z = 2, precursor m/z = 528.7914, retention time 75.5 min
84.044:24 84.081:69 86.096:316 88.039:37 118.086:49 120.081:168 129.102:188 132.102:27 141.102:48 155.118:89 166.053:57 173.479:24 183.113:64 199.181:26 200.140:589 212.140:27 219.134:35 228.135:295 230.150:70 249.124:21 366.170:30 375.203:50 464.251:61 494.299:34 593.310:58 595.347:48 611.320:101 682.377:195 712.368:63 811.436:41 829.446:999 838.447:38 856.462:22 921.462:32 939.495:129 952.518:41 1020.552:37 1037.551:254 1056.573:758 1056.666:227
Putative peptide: NIFSTKFTV
Chance of being right: 99%
Mods: none | Molecular formula: C50H77N11O14 | Precursor error: +2.9 ppm | Bonds covered: 6 of 8 | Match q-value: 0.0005 | Measured neutral mass: 1055.568 Da | Stretches of unproven order: N1-I2, K6-F7
Identified fragments:
m/z 84.081: imm K-17
m/z 86.096: imm L/I
m/z 118.086: y1
m/z 120.081: imm F
m/z 200.140: a2
m/z 212.140: internal TK-18
m/z 219.134: y2
m/z 228.135: b2
m/z 230.150: internal TK
m/z 249.124: internal FT
m/z 375.203: b3
m/z 464.251: internal FSTK
m/z 494.299: y4
m/z 595.347: y5
m/z 682.377: y6
m/z 811.436: y7-18
m/z 829.446: y7
m/z 838.447: b7
m/z 939.495: b8
m/z 1056.573: p

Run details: Source organism: Homo sapiens. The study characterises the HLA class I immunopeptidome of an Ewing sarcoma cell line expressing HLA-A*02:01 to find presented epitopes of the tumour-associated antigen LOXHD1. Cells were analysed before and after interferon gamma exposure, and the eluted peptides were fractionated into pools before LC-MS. Experimental condition: run type: fraction series; strain: SK-N-MC expressing HLA-A*02:01; material: cells; health: Ewing sarcoma; treatment: untreated; extract: HLA class I peptides (bb7.2 immunoprecipitation); fraction: 9. No protease digestion was performed before the peptides were measured. The spectra were recorded on Orbitrap Fusion.